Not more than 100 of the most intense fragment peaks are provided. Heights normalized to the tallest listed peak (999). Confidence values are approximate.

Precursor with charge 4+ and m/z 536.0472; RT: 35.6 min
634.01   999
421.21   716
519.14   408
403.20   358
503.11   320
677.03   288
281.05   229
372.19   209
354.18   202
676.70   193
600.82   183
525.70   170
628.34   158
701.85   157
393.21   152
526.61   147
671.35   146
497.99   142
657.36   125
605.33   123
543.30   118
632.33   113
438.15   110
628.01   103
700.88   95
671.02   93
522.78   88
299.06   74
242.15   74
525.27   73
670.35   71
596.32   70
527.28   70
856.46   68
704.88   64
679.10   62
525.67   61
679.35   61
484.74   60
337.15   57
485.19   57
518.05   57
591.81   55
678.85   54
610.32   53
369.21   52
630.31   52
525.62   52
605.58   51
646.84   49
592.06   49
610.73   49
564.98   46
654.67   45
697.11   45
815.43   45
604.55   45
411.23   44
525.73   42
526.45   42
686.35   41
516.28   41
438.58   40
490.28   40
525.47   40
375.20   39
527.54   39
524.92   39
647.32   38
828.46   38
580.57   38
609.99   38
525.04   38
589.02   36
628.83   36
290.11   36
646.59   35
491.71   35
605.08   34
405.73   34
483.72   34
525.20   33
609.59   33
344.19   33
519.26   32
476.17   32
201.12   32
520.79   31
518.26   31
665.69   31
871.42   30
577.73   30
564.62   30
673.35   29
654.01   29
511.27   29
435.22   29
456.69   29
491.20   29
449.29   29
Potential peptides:
- LQIRETSLDTKSVSEGHLK	99%
Modified residues: none
Molecular formula: C91H157N27O32
Mass error: +5.1 ppm
Explained intensity: 26%
Taxon: Homo sapiens
Peak assignments:
mz,ion
634.01,y17 3+
677.03,y18 3+ M+1
676.70,y18 3+
600.82,y11 2+
657.36,y12 2+
543.30,y10 2+
700.88,y13 2+
242.15,b2
670.35,y6
596.32,y16 3+
856.46,y8
591.81,y11-H2O 2+
438.58,y12 3+
828.46,b7
405.73,b7-H2O 2+
665.69,b18 3+

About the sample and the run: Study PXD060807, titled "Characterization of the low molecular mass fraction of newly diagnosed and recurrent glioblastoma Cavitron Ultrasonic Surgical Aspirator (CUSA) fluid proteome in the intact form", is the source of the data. The sample material stems from Homo sapiens. The sample: material: CUSA fluid from tumor core; clinical group: recurrent glioblastoma; extract: <10 kDa filtrate, intact peptides (FASP); pooling: pooled across patients. The experiment did not involve protease digestion of the sample. These spectra were measured on LTQ Orbitrap Elite.